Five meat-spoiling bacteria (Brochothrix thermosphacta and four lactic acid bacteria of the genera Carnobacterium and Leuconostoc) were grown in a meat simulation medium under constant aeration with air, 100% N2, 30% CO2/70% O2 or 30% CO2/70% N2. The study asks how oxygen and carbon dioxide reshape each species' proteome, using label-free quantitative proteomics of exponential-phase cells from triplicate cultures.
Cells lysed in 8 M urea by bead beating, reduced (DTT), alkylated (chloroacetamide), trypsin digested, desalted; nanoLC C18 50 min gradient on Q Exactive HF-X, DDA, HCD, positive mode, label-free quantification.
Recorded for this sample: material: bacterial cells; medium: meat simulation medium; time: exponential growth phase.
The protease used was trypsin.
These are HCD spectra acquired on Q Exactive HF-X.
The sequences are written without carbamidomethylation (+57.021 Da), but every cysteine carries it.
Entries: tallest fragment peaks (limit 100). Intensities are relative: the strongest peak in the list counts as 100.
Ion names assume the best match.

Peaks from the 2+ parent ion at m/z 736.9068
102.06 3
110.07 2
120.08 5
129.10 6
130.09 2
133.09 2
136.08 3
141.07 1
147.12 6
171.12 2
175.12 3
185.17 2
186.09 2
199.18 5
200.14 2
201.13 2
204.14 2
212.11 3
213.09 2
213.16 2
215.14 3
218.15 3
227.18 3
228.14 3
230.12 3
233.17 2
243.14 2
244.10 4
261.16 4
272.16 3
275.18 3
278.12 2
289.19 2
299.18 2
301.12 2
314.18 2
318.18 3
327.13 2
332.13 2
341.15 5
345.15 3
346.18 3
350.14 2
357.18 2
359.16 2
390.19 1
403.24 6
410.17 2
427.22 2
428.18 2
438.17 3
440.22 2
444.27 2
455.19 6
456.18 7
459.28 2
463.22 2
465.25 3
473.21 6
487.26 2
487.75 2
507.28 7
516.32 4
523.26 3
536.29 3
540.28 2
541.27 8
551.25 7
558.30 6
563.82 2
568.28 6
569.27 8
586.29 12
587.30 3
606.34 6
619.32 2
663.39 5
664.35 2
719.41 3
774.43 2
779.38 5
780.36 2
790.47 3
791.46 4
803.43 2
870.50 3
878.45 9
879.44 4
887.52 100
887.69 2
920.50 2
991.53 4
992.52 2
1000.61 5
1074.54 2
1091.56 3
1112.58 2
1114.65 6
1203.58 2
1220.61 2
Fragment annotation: 175.12 [y1]; 507.28 [y4]; 606.34 [y5]; 790.47 [y7]; 887.52 [y8]; 444.27 [y8^2]; 1000.61 [y9]; 1114.65 [y10]; 230.12 [b3]; 359.16 [b4]; 473.21 [b5]; 586.29 [b6]; 870.50 [y8-NH3]; 212.11 [b3-H2O]; 341.15 [b4-H2O]; 455.19 [b5-H2O]; 456.18 [b5-NH3]; 568.28 [b6-H2O]; 569.27 [b6-NH3]; 558.30 [a6]; 185.17 [internal-IV-CO]; 200.14 [internal-NI-CO]; 213.16 [internal-IV]; 228.14 [internal-NI]; 244.10 [internal-EN]; 327.13 [internal-TEN-H2O]; 345.15 [internal-TEN]; 357.18 [internal-ENI]; 102.06 [imm E]; 120.08 [imm F]
Best candidate: AGTENIPAIVGFQR - 99%
Precursor mass error: +14.1 ppm; Backbone bonds with an ion: 8 of 13; Order taken from the database: A1-T3, A8-I9, G11-Q13